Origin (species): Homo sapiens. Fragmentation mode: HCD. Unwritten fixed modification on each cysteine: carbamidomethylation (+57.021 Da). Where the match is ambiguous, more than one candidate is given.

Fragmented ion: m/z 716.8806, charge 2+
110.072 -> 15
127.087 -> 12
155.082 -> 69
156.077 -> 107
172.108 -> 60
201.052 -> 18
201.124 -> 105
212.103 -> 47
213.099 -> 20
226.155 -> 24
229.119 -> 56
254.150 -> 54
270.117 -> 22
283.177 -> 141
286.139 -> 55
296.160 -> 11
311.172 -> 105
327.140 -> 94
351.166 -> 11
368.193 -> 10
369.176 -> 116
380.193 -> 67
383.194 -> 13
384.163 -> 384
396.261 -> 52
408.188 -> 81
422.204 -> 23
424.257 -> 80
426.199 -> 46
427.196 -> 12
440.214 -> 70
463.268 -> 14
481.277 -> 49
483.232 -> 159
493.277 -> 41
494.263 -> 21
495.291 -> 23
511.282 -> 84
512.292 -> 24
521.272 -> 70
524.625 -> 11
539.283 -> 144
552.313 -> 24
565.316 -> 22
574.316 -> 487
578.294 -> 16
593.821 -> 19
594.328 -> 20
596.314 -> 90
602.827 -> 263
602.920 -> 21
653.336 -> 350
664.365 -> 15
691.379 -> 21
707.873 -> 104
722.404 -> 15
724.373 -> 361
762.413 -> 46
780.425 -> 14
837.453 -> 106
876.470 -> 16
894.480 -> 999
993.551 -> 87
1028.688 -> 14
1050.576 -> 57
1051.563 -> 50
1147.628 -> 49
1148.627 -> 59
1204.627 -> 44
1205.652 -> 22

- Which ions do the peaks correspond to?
  110.072 → imm H
127.087 → int(GP-CO)
155.082 → int(GP)
156.077 → y1
201.124 → a2
212.103 → int(GPG)
213.099 → y2
229.119 → b2
254.150 → int(PGV)
270.117 → y3
286.139 → b3
311.172 → int(GPGV)
327.140 → y4
383.194 → b4
384.163 → y5
422.204 → b5-H2O
424.257 → int(PGVGL)
440.214 → b5
483.232 → y6
495.291 → int(PGVGLA)
521.272 → b6-H2O
539.283 → b6
574.316 → y14^2
578.294 → b7-H2O
602.827 → y15^2
653.336 → y8
691.379 → b8-H2O
707.873 → parent-H2O^2
724.373 → y9
762.413 → b9-H2O
780.425 → b9
837.453 → b10
894.480 → y11
993.551 → y12
1050.576 → y13
1147.628 → y14
1148.627 → y14+i

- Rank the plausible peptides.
  DLGPGVGLAGLVGGGGH
Confidence: 99%

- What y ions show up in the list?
  y1, y2, y3, y4, y5, y6, y8, y9, y11, y12, y13, y14 and y15.